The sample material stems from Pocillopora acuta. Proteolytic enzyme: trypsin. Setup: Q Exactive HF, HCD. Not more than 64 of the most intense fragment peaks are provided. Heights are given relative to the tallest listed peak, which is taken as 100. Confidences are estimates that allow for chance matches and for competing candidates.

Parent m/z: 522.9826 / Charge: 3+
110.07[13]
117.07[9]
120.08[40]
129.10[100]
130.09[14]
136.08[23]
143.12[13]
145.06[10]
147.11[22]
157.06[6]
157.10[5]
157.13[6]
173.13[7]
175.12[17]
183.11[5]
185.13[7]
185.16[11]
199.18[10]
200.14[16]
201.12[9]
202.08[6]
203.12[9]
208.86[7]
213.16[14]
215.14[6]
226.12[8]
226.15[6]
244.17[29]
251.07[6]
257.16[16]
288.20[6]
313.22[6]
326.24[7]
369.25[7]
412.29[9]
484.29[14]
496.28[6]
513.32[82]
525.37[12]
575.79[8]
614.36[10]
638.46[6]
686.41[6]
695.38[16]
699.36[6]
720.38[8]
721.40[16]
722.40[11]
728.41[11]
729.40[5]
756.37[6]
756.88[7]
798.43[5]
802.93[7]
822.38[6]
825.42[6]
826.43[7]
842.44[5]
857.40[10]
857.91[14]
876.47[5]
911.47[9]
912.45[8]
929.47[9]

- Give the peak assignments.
  y1+	175.12
y2+	288.20
y4+	513.32
y4++	257.16
y5+	614.36
y6+	728.41
y7+	842.44
y8+	929.47
b2+	200.14
b3+	313.22
b4+	412.29
b5+	525.37
b6+	638.46
y4-NH3+	496.28
y7-NH3+	825.42
y8-H2O+	911.47
y8-NH3+	912.45
b2-NH3+	183.11
internal-LVI	326.24

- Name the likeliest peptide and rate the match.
  - AKLVIISNNTPQLR | 99%

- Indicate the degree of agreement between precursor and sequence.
  Error in ppm: +0.4 (calculated m/z 522.9824).

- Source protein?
  Large ribosomal subunit protein eL30 (pdam_00002618, A0A3M6U2X5, Pocillopora damicornis), residues 103 to 116; number of other genes with the same peptide: 1.

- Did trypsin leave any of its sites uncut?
  The number of missed sites is 1: after K2.

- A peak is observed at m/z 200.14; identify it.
  At m/z 200.14 the ion is b2+, which denotes the first 2 residues (AK), charge 1+.